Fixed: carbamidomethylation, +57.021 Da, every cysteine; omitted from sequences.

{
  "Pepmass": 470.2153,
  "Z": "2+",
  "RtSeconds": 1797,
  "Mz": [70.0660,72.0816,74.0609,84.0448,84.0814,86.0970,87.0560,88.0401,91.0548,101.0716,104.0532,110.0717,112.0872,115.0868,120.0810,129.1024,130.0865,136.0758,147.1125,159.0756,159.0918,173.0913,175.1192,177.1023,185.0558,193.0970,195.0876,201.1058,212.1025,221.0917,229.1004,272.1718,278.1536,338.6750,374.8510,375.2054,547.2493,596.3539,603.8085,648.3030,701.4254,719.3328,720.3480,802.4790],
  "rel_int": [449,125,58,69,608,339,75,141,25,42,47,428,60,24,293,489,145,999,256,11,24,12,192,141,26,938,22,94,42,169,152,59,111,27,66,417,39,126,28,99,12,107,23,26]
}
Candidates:
  GYATGDPMK	99%
PTMs: none
Formula: C40H62N10O14S
Calculated monoisotopic mass: 938.4168 Da
Error: -0.8 ppm
Bond coverage: 6 of 8
What each peak is: P immonium (70.07); T immonium (74.06); K-NH3 immonium (84.08); D immonium (88.04); M immonium (104.05); y1-H2O (129.10); y1-NH3 (130.09); Y immonium (136.08); y1 (147.11); TG internal (159.08); AT internal (173.09); a2 (193.10); PM-CO internal (201.11); b2 (221.09); PM internal (229.10); y2 (278.15); y3 (375.21); y5 (547.25); y6 (648.30); y7 (719.33)

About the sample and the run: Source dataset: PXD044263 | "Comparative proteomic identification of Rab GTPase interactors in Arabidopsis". Sample source (organism): Arabidopsis thaliana. The sample was digested using trypsin. Instrument used: Q Exactive.